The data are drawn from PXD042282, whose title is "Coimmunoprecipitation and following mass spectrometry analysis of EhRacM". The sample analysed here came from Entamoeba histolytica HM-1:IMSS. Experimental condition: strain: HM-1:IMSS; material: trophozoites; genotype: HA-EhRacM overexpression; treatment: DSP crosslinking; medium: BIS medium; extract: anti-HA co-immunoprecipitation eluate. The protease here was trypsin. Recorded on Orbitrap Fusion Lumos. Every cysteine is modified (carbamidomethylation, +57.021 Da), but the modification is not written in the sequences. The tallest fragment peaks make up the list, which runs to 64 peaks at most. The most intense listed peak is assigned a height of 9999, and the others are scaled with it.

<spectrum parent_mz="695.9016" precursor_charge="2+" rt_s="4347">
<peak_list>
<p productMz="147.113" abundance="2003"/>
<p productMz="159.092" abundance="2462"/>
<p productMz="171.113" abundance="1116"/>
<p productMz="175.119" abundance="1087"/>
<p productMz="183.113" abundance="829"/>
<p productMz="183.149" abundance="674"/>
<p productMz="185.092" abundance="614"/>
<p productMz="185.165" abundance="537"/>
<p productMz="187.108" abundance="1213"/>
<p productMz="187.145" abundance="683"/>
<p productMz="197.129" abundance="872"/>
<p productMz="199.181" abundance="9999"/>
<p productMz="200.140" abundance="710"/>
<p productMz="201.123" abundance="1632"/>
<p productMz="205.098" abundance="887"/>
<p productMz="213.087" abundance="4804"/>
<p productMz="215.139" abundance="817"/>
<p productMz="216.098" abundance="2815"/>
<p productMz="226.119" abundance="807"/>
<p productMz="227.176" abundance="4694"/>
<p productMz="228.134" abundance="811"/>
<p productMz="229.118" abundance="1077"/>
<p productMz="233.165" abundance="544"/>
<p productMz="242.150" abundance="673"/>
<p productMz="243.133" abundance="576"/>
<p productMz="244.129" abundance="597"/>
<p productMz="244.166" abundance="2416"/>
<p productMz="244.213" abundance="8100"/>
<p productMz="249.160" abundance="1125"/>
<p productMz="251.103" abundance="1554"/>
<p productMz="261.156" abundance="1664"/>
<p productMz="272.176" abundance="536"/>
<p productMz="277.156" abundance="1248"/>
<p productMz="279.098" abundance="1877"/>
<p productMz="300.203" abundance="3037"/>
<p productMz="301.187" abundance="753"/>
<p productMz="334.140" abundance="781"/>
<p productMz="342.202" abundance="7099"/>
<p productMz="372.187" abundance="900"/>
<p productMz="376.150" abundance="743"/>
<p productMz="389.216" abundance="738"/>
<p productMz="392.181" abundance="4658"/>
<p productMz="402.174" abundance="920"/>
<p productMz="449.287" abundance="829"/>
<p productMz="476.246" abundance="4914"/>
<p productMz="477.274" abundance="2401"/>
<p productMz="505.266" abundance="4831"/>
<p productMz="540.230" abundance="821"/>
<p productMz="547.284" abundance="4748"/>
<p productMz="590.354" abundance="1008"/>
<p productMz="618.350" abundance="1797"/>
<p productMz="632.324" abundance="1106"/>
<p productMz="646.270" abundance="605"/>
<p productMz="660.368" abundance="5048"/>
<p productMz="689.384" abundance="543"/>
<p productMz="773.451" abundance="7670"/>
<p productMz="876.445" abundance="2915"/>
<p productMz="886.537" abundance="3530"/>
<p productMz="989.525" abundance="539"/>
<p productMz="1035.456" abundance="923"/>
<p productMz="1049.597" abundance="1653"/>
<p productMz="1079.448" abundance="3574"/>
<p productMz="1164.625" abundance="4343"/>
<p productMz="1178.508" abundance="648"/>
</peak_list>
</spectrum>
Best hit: LLDYIILASQNK
Reliability: 99%
Chemical formula: C64H107N15O19
Calculated monoisotopic mass: 1389.7868 Da
Precursor mass error: +1.4 ppm
Intensity explained: 63%
Cleavages seen: 10 of 11
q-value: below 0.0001
Protein match: Protein farnesyltransferase subunit beta (EHI_006190, A0A8U0WPW2)
Residues: 301-312
Species: Entamoeba histolytica
Observed mass: 1389.789 Da
Fragment annotation: y1 at 147.113, y2 at 261.156, y3 at 389.216, y4 at 476.246, y5 at 547.284, y6 at 660.368, y7 at 773.451, y8 at 886.537, y9 at 1049.597, y10 at 1164.625, b2 at 227.176, b3 at 342.202, b4 at 505.266, b5 at 618.350, y2-NH3 at 244.129, y3-NH3 at 372.187, a2 at 199.181, a4 at 477.274, a5 at 590.354, int(LD-CO) at 201.123, int(SQ) at 216.098, int(LD) at 229.118, int(YI-CO) at 249.160, int(DY-CO) at 251.103, int(YI) at 277.156, int(DY) at 279.098, int(LDY) at 392.181